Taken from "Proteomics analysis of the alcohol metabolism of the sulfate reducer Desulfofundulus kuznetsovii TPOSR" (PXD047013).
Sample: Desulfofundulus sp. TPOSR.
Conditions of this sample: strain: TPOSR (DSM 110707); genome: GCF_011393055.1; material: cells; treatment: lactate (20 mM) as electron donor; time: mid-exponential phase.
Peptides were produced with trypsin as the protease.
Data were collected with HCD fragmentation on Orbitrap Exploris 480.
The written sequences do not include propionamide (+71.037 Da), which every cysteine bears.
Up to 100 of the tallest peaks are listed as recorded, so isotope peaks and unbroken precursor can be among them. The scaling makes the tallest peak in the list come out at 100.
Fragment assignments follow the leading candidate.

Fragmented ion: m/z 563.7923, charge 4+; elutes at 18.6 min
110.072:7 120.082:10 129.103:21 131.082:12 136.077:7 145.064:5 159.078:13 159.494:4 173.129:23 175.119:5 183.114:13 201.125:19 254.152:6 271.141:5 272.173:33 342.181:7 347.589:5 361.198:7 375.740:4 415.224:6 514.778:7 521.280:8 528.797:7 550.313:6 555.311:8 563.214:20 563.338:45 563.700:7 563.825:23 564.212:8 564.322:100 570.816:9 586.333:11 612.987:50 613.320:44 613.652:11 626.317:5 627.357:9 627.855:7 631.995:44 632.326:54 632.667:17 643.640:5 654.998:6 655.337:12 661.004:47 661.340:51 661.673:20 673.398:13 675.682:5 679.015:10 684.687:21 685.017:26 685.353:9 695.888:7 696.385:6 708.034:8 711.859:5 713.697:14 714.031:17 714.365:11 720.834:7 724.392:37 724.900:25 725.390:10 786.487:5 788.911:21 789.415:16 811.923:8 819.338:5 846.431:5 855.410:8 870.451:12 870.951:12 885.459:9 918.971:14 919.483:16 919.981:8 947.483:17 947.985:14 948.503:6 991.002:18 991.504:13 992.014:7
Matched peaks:
175.119	y(1) +R
272.173	y(2) +P
586.333	y(5) +GKE
885.459	y(8) +PSD
521.280	y(9)^2 +R
570.816	y(10)^2 +V
627.357	y(11)^2 +L
695.888	y(12)^2 +H
724.392	y(13)^2 +G
788.911	y(14)^2 +E
870.451	y(15)^2 +Y
918.971	y(16)^2 +P
612.987	y(16)^3
947.483	y(17)^2 +G
631.995	y(17)^3
684.687	y(19)^3 +AS
713.697	y(20)^3 +S
201.125	b(2) +LS
991.002	b(19)^2
661.004	b(19)^3
342.181	y(6)-H2O^2
183.114	b(2)-H2O
254.152	b(3)-H2O
173.129	a(2)
131.082	int SA-CO
145.064	int SG
159.078	int SA
110.072	imm H
136.077	imm Y
613.320	y(16)^3 iso1
613.652	y(16)^3 iso2
627.855	y(11)^2 iso1
632.326	y(17)^3 iso1
661.340	b(19)^3 iso1
661.673	b(19)^3 iso2
685.017	y(19)^3 iso1
685.353	y(19)^3 iso2
696.385	y(12)^2 iso1
714.031	y(20)^3 iso1
714.365	y(20)^3 iso2
789.415	y(14)^2 iso1
870.951	y(15)^2 iso1
947.985	y(17)^2 iso1
991.504	b(19)^2 iso1
992.014	b(19)^2 iso2
Possible sequences: {"LSASGPYEGHLVRPSDGKEPR": 0.99}
PTMs: none
Elemental formula: C97H154N30O32
Calculated monoisotopic mass: 2251.1345 Da
Precursor error: +2.5 ppm
Explained intensity: 63%
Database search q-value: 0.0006
Protein: 4Fe-4S dicluster domain-containing protein (SAMN02745219_03545, A0A1M6MWH4)
Cleavage: one end was not made by the enzyme